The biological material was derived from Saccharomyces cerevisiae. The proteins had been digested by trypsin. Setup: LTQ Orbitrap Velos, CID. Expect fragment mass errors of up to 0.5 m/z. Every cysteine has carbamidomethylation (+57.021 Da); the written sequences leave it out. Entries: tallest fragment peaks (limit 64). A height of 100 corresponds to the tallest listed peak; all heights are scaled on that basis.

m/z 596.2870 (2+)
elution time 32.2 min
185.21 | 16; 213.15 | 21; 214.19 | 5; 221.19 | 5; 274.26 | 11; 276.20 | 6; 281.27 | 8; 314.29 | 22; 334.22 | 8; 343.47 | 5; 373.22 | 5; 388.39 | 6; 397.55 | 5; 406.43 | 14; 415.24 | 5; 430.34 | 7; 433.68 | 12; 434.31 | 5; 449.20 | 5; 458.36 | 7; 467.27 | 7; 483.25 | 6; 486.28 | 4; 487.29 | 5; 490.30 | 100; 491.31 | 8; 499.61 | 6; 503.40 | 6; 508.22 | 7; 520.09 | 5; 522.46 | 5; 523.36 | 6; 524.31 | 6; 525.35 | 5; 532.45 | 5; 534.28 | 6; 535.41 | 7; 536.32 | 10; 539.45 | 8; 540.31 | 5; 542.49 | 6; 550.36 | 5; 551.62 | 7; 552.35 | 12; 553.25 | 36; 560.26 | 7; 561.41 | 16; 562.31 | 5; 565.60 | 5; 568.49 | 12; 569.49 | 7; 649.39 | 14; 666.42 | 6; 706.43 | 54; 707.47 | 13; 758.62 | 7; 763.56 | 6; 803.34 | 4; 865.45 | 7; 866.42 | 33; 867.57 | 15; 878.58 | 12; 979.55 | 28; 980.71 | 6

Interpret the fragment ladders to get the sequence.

At charge 2+, a precursor m/z of 596.2870 gives a neutral mass of 1190.559 Da.

y series | from C-terminus | start H2O + H+ (19.018):
y(n) 185.21: +166.19 = residues not identified by this step
y(n) 314.29: +129.08 = E
y(n) 649.39: +335.10 = residues not identified by this step
y(n) 706.43: +57.04 = G
y(n) 866.42: +159.99 = C(+57.02)
y(n) 979.55: +113.13 = L/I
Gap between the last y ion and the whole peptide (MH+): 212.02 = maybe D + P, or L/I + V; order not shown

In the b series, reading runs from the N-terminus and begins at a proton (1.007):
b2 213.15: +212.14 = maybe D + P, or L/I + V; order not shown
b4 486.28: +273.13 = maybe C(+57.02) + L/I, or S + W; order not shown
b(n) 763.56: +277.28 = maybe N + Y; order not shown
b(n) 878.58: +115.02 = D
From the final b ion to the whole peptide (MH+ minus water): 294.98 = residues not identified by this step

Given the precursor mass, the b ion at 763.56 and the y ion at 649.39 break bonds that are 220.38 apart: maybe G + Y; order not shown

Sequence with mass gaps: {212.14}LCG{220.38}DE{166.19}. L = Leu or Ile.

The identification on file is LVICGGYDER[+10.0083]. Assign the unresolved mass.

The gap of 212.14 is LV, calculated 212.152.
The gap of 220.38 is GY, calculated 220.085.
The gap of 166.19 is R[+10.0083], calculated 166.109.
Whole peptide: calculated 1190.563 Da, measured 1190.559.

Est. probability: 99%
Labelled peaks: 490.30 y8 2+, 706.43 y6, 866.42 y7, 979.55 y8, 314.29 y2, 213.15 b2, 185.21 y1, 867.57 y7 isotope, 649.39 y5, 707.47 y6 isotope, 878.58 b8, 433.68 y7 2+, 458.36 a4, 980.71 y8 isotope, 763.56 b7, 486.28 b4